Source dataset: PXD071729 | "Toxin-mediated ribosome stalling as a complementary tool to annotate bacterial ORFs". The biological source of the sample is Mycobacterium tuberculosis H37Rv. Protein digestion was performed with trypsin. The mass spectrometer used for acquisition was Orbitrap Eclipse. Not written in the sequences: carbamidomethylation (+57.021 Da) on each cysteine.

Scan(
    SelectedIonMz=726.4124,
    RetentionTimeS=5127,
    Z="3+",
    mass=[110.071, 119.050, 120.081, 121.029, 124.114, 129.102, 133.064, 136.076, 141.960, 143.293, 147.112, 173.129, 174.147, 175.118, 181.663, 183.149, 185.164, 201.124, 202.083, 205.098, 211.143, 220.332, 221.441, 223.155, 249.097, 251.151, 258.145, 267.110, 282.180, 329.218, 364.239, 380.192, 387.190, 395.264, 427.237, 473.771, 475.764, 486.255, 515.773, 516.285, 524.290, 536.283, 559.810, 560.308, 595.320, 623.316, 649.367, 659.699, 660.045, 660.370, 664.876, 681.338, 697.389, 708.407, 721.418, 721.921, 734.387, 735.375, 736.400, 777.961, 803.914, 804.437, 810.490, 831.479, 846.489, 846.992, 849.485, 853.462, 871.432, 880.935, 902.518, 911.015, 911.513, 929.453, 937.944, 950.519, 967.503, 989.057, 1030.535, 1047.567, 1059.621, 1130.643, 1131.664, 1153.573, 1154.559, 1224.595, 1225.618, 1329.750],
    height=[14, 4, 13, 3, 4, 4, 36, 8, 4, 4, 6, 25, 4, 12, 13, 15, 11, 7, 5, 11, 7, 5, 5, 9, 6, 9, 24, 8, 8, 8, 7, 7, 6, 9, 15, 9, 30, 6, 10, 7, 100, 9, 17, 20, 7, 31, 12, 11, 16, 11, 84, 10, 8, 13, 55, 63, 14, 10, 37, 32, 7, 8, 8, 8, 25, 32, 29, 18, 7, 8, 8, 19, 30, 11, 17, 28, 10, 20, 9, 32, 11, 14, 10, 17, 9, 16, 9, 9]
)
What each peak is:
175.12 → y1 +R
853.46 → y7
427.24 → y7(2+)
950.52 → y8 +P
475.76 → y8(2+)
1047.57 → y9 +P
524.29 → y9(2+)
559.81 → y10(2+) +A
664.88 → y12(2+) +PI
721.42 → y13(2+) +L
777.96 → y14(2+) +I
846.49 → y15(2+) +H
911.02 → y16(2+) +E
989.06 → y18(2+) +GV
201.12 → b2 +SI
258.15 → b3 +G
486.26 → b5 +VE
623.32 → b6 +H
736.40 → b7 +I
849.49 → b8 +L
473.77 → b9(2+) +P
1059.62 → b10 +I
515.77 → y9-NH3(2+)
831.48 → b8-H2O
173.13 → a2
595.32 → a6
708.41 → a7
183.15 → LP-CO internal
211.14 → LP internal
223.16 → HI-CO internal
249.10 → EH-H2O internal
251.15 → HI internal
267.11 → EH internal
282.18 → PIA internal
380.19 → EHI internal
395.26 → LPIA internal
110.07 → imm H
560.31 → y10(2+) isotope
721.92 → y13(2+) isotope
846.99 → y15(2+) isotope
911.51 → y16(2+) isotope
Ranked matches:
#1 SIGVEHILPIAPPPQEARPR, probability 99%
Elemental formula: C98H161N29O27 | Theoretical neutral mass: 2176.2117 Da | Matched intensity: 68% | Bonds covered: 13 of 19 | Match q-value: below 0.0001 | Source protein: Probable fatty acid methyltransferase Rv3720 (Rv3720, O69687) | Location: 108-127 | Observed mass: 2176.215 Da